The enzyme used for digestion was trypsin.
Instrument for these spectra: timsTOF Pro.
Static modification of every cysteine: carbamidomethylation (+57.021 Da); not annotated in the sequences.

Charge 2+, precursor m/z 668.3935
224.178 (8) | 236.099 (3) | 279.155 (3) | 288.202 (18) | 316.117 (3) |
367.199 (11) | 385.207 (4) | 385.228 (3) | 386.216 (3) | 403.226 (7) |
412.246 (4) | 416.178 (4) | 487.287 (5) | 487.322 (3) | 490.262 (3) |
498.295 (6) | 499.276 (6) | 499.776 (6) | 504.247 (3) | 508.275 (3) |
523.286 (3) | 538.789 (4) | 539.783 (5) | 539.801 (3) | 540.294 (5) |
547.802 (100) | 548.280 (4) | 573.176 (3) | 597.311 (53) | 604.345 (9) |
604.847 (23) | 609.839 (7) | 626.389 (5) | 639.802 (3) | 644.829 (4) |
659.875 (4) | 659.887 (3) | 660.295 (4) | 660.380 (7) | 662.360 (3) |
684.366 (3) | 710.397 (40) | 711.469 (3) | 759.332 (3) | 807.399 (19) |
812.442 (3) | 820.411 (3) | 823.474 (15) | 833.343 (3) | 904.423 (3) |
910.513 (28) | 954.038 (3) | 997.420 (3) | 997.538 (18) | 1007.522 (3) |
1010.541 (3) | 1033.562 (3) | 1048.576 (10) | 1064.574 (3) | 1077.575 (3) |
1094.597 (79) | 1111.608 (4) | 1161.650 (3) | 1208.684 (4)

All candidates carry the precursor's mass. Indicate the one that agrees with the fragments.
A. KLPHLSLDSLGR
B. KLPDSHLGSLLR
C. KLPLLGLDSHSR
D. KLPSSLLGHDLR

Option: D; peptide: KLPSSLLGHDLR.

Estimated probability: 0.99
Assignments:
547.802: y10(2+)
1094.597: y10
597.311: y5
710.397: y6
910.513: y8
997.538: y9
288.202: y2
823.474: y7
1048.576: b10
604.345: y11(2+)
224.178: b2-H2O
660.380: prec-NH3(2+) iso1
403.226: y3
498.295: int PSSLL
499.776: y9(2+) iso1
499.276: y9(2+)
540.294: y4
626.389: b6
385.207: int LPSS
659.875: prec-NH3(2+)
412.246: y7(2+)
538.789: y10-H2O(2+)
490.262: y9-H2O(2+)
1161.650: b11
1077.575: y10-NH3